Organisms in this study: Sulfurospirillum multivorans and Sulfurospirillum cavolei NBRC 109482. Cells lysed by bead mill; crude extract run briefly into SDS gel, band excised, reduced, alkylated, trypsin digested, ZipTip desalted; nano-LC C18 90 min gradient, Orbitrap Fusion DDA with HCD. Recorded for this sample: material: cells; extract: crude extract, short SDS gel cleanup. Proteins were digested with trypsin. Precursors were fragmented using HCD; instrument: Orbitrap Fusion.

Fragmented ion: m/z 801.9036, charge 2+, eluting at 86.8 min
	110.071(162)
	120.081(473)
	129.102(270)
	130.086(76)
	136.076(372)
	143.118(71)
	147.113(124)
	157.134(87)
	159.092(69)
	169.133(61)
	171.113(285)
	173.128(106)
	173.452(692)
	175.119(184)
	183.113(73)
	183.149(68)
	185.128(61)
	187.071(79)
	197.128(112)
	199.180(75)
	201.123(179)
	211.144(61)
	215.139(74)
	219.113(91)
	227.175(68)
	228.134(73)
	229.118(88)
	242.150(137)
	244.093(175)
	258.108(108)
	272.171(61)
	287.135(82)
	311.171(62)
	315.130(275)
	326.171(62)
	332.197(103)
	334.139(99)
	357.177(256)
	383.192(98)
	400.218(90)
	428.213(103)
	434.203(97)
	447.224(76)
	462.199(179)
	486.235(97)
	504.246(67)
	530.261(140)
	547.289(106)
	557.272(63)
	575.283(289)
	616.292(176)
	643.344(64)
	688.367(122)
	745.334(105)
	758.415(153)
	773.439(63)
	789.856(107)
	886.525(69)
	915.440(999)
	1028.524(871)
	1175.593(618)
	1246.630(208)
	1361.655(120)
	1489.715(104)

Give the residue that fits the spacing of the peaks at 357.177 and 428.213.
The observed gap, 71.036, agrees with the residue mass of alanine (A), 71.037.

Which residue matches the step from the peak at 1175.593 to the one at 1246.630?
The match is alanine (A): gap 71.037, residue mass 71.037.

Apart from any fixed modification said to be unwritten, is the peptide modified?
No modification to report.

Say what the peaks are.
175.119 y1 +R; 616.292 y4 +YFM; 745.334 y5 +E; 915.440 y7 +IG; 1028.524 y8 +L; 1175.593 y9 +F; 1246.630 y10 +A; 1361.655 y11 +D; 1489.715 y13 +GA; 171.113 b2 +IG; 242.150 b3 +A; 357.177 b4 +D; 428.213 b5 +A; 575.283 b6 +F; 688.367 b7 +L; 557.272 b6-18; 143.118 a2; 400.218 a5; 547.289 a6; 187.071 internal-AD; 199.180 internal-LI-28; 219.113 internal-AF; 227.175 internal-LI; 244.093 internal-GAD; 258.108 internal-ADA; 315.130 internal-GADA; 332.197 internal-AFL; 334.139 internal-DAF; 447.224 internal-DAFL; 120.081 imm F; 136.076 imm Y

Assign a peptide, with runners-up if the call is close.
IGADAFLIGEYFMR - near certain, 99%

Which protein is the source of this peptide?
Indole-3-glycerol phosphate synthase (trpC, A0AA86ALM0, Sulfurospirillum multivorans), residues 234 to 247.